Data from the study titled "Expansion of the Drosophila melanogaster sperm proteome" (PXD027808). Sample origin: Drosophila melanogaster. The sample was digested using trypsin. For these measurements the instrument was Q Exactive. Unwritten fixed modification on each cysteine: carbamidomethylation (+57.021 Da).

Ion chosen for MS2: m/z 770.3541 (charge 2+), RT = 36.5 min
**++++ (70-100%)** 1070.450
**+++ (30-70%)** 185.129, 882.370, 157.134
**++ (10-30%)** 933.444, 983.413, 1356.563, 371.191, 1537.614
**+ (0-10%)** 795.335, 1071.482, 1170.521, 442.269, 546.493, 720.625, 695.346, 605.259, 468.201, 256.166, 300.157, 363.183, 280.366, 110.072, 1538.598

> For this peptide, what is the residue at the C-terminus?
Residue: lysine (K).

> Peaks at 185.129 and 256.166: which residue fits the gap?
The gap equals 71.037 and corresponds to alanine (A), which has a residue mass of 71.037.

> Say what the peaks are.
363.183	y3 +SEK
795.335	y7
882.370	y8 +S
983.413	y9 +T
1070.450	y10 +S
185.129	b2 +AL
256.166	b3 +A
371.191	b4 +D
157.134	a2
300.157	internal-LAD

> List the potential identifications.
ALADVSTSSSEESEK
P(correct): 99%